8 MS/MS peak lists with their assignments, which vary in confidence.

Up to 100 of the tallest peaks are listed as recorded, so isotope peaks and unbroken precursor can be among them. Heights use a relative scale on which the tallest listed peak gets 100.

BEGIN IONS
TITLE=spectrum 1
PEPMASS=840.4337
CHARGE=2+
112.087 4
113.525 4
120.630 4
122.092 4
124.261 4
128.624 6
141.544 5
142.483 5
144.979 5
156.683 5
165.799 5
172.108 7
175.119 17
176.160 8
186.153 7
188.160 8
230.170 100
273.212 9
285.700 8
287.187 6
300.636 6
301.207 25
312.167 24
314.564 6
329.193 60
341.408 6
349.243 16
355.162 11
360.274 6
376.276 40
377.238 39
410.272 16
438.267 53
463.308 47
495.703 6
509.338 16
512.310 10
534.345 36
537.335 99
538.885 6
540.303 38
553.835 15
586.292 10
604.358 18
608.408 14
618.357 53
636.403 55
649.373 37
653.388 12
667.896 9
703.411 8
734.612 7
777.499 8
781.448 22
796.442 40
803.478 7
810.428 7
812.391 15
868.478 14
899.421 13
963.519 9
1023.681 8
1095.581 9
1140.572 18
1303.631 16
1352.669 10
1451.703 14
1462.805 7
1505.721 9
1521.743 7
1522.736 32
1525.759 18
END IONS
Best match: [TMT6plex]-FYLQSPEQEPGR, near certain
Share of listed intensity explained: 34% | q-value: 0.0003 | Neutral mass: 1678.853 Da
Peak assignments: [(175.119, "y1"), (329.193, "y3"), (586.292, "y5"), (812.391, "y7"), (899.421, "y8"), (1140.572, "y10"), (1303.631, "y11"), (377.238, "b1"), (540.303, "b2"), (653.388, "b3"), (781.448, "b4"), (868.478, "b5"), (312.167, "y3-NH3"), (349.243, "a1"), (512.310, "a2"), (355.162, "internal PEQ"), (112.087, "immonium R-NH3"), (230.170, "whole tag")]

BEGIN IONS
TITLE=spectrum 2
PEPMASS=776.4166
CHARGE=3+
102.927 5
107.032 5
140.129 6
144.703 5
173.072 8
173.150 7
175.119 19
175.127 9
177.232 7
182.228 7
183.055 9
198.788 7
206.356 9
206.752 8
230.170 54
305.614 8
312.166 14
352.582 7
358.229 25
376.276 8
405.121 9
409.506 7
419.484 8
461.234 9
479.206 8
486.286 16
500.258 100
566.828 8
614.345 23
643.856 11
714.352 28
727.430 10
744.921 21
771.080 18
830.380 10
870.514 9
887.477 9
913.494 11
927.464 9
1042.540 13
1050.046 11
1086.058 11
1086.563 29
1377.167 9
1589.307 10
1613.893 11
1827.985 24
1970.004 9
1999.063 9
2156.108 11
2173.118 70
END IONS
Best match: [TMT6plex]-QQQLGEEVK[TMT6plex]DVDGGGPGR, near certain
Share of listed intensity explained: 48% | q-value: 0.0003 | Neutral mass: 2326.228 Da
Peak assignments: [(175.119, "y1"), (500.258, "y6"), (714.352, "y8"), (1970.004, "y17"), (358.229, "b1"), (486.286, "b2"), (614.345, "b3"), (727.430, "b4"), (913.494, "b6"), (1042.540, "b7"), (1613.893, "b10"), (1827.985, "b12"), (1999.063, "b15"), (312.166, "y3-NH3"), (230.170, "whole tag")]

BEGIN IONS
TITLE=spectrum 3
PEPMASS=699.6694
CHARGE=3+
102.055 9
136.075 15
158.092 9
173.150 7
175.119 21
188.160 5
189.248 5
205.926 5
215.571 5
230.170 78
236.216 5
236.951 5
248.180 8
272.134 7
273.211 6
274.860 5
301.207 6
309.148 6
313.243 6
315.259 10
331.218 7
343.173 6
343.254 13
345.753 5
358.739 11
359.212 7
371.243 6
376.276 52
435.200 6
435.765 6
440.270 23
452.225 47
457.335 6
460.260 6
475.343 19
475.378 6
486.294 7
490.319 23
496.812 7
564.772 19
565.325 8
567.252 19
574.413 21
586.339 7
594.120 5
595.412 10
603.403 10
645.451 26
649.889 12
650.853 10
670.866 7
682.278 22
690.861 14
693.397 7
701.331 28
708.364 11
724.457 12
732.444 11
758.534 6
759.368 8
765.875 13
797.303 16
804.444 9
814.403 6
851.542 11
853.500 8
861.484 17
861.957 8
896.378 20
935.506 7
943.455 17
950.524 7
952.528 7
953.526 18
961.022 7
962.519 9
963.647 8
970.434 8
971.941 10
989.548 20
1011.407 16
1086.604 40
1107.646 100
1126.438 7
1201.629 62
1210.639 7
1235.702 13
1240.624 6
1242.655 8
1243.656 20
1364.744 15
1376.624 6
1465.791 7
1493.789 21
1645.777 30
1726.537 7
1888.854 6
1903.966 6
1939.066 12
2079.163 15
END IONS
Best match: [TMT6plex]-IRLEETDDVDDDYGGR, near certain
Share of listed intensity explained: 38% | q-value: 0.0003 | Neutral mass: 2095.986 Da
Peak assignments: [(175.119, "y1"), (452.225, "y4"), (567.252, "y5"), (682.278, "y6"), (797.303, "y7"), (896.378, "y8"), (1011.407, "y9"), (1126.438, "y10"), (343.254, "b1"), (371.243, "b4++"), (435.765, "b5++"), (486.294, "b6++"), (1086.604, "b7"), (1201.629, "b8"), (650.853, "b9++"), (708.364, "b10++"), (765.875, "b11++"), (1645.777, "b12"), (158.092, "y1-NH3"), (272.134, "y3-NH3"), (435.200, "y4-NH3"), (595.412, "b3-NH3"), (724.457, "b4-NH3"), (853.500, "b5-NH3"), (315.259, "a1"), (102.055, "immonium E"), (136.075, "immonium Y"), (230.170, "whole tag")]

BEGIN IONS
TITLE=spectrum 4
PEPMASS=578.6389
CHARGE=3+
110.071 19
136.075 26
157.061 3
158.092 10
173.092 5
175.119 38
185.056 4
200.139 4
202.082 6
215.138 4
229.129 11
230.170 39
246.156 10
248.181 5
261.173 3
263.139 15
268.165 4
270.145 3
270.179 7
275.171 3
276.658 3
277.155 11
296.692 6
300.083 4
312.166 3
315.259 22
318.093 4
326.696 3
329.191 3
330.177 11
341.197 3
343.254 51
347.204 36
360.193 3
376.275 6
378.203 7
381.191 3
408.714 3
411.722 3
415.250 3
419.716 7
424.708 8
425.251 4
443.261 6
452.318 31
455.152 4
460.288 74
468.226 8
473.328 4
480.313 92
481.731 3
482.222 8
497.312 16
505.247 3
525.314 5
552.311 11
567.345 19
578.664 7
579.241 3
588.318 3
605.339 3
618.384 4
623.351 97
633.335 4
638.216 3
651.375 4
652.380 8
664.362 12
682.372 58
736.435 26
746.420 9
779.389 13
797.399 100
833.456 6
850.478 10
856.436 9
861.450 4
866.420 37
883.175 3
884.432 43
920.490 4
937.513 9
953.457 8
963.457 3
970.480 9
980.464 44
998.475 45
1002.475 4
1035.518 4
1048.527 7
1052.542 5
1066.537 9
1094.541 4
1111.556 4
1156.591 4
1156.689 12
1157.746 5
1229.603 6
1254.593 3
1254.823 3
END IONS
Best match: [TMT6plex]-IHSDDSNLYLTAR, near certain
Share of listed intensity explained: 80% | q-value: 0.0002 | Neutral mass: 1732.895 Da
Peak assignments: [(175.119, "y1"), (246.156, "y2"), (347.204, "y3"), (460.288, "y4"), (623.351, "y5"), (736.435, "y6"), (850.478, "y7"), (937.513, "y8"), (1052.542, "y9"), (1254.593, "y11"), (343.254, "b1"), (480.313, "b2"), (567.345, "b3"), (682.372, "b4"), (797.399, "b5"), (884.432, "b6"), (998.475, "b7"), (1111.556, "b8"), (158.092, "y1-NH3"), (229.129, "y2-NH3"), (329.191, "y3-H2O"), (330.177, "y3-NH3"), (443.261, "y4-NH3"), (605.339, "y5-H2O"), (833.456, "y7-NH3"), (920.490, "y8-NH3"), (1035.518, "y9-NH3"), (275.171, "b3-H2O++"), (664.362, "b4-H2O"), (779.389, "b5-H2O"), (866.420, "b6-H2O"), (980.464, "b7-H2O"), (1094.541, "b8-NH3"), (315.259, "a1"), (452.318, "a2"), (856.436, "a6"), (970.480, "a7"), (173.092, "internal TA"), (202.082, "internal SN"), (215.138, "internal LT"), (277.155, "internal LY"), (300.083, "internal SDD-H2O"), (318.093, "internal SDD"), (360.193, "internal YLT-H2O"), (378.203, "internal YLT"), (455.152, "internal HSDD"), (110.071, "immonium H"), (136.075, "immonium Y"), (230.170, "whole tag")]

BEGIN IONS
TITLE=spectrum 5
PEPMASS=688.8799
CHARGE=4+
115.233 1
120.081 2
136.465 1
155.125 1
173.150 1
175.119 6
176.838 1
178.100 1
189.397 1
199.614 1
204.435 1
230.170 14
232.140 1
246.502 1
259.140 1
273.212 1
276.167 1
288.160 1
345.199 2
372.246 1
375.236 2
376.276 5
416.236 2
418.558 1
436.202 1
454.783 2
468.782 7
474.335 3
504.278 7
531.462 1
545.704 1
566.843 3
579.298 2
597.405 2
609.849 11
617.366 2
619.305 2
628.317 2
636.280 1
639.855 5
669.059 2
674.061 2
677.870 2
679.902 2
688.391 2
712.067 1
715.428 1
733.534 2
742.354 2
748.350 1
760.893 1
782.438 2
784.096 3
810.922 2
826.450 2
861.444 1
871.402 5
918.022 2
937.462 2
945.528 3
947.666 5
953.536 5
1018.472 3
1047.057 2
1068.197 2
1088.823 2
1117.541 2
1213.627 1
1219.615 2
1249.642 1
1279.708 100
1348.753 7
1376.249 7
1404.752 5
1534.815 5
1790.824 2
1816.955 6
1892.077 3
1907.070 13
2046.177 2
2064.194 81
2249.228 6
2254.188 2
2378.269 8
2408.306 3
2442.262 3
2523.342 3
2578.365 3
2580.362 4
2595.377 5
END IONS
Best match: [TMT6plex]-DAYK[TMT6plex]PVTDADK[TMT6plex]IEDEVTR, near certain
Share of listed intensity explained: 27% | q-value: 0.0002 | Neutral mass: 2751.490 Da
Peak assignments: [(175.119, "y1"), (276.167, "y2"), (375.236, "y3"), (504.278, "y4"), (619.305, "y5"), (748.350, "y6"), (609.849, "y8++"), (1404.752, "y10"), (810.922, "y12++"), (1816.955, "y14"), (2408.306, "y17"), (345.199, "b1"), (416.236, "b2"), (579.298, "b3"), (468.782, "b4++"), (566.843, "b6++"), (617.366, "b7++"), (1348.753, "b8"), (1534.815, "b10"), (1892.077, "b11"), (669.059, "b12+++"), (712.067, "b13+++"), (2249.228, "b14"), (2378.269, "b15"), (826.450, "b16+++"), (2578.365, "b17"), (259.140, "y2-NH3"), (230.170, "whole tag")]

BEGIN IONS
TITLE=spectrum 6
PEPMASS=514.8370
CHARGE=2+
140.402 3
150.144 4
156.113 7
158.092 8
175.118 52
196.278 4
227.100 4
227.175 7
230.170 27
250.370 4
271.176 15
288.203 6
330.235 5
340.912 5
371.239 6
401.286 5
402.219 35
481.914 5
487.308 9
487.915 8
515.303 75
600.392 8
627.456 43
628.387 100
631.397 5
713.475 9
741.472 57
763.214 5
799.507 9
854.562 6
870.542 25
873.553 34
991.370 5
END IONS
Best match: [TMT6plex]-GDIIILR, likely
Neutral mass: 1027.659 Da
Peak assignments: [(175.118, "y1"), (288.203, "y2"), (401.286, "y3"), (627.456, "y5"), (402.219, "b2"), (628.387, "b4"), (741.472, "b5"), (854.562, "b6"), (158.092, "y1-NH3"), (271.176, "y2-NH3"), (487.308, "a3"), (600.392, "a4"), (713.475, "a5"), (227.175, "internal II"), (230.170, "whole tag")]

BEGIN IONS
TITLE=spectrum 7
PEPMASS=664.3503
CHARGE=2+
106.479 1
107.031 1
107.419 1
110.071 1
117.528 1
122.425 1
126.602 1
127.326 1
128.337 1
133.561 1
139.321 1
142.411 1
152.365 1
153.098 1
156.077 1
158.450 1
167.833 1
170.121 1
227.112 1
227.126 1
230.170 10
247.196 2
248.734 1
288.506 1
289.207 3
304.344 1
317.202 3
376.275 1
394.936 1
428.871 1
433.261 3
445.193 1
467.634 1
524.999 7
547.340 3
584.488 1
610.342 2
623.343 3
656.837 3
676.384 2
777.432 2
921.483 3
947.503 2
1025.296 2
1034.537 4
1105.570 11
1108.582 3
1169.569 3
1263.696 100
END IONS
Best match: [TMT6plex]-SM[Oxidation]STEGNK[TMT6plex], very likely
Share of listed intensity explained: 13% | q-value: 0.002 | Neutral mass: 1326.686 Da
Peak assignments: [(376.275, "y1"), (547.340, "y3"), (676.384, "y4"), (777.432, "y5"), (317.202, "b1"), (947.503, "y7-CH4SO"), (289.207, "a1"), (230.170, "whole tag")]

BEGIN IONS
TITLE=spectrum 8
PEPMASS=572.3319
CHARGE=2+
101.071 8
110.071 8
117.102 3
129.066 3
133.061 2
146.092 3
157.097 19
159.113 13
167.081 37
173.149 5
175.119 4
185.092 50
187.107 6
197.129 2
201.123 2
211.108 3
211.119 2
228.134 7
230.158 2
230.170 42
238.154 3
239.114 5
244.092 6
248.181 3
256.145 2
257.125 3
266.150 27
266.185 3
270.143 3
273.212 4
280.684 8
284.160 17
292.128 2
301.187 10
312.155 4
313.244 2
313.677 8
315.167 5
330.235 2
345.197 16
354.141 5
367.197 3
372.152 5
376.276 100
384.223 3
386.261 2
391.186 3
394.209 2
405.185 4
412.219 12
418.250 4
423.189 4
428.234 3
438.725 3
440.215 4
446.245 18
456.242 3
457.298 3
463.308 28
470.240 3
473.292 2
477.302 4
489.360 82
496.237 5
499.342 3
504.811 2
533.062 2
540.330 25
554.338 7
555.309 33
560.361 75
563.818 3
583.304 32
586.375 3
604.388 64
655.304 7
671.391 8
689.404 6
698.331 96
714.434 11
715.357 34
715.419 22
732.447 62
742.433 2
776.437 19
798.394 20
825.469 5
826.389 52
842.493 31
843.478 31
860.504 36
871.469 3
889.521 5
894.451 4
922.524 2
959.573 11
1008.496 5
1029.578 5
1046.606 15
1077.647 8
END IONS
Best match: [Acetyl]-AAVQGAEVK[TMT6plex], near certain
Share of listed intensity explained: 42% | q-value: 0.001 | Neutral mass: 1142.649 Da
Peak assignments: [(376.276, "y1"), (604.388, "y3"), (732.447, "y5"), (860.504, "y6"), (959.573, "y7"), (185.092, "b2"), (284.160, "b3"), (412.219, "b4"), (586.375, "y3-H2O"), (714.434, "y5-H2O"), (715.419, "y5-NH3"), (842.493, "y6-H2O"), (843.478, "y6-NH3"), (167.081, "b2-H2O"), (266.150, "b3-H2O"), (394.209, "b4-H2O"), (157.097, "a2"), (384.223, "a4"), (563.818, "p-NH3++"), (257.125, "internal QGA"), (101.071, "immonium Q"), (230.170, "whole tag")]

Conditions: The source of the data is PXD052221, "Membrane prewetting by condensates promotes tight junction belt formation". Organism(s): Canis lupus familiaris. Protease: trypsin. For these measurements the instrument was Orbitrap Fusion Lumos.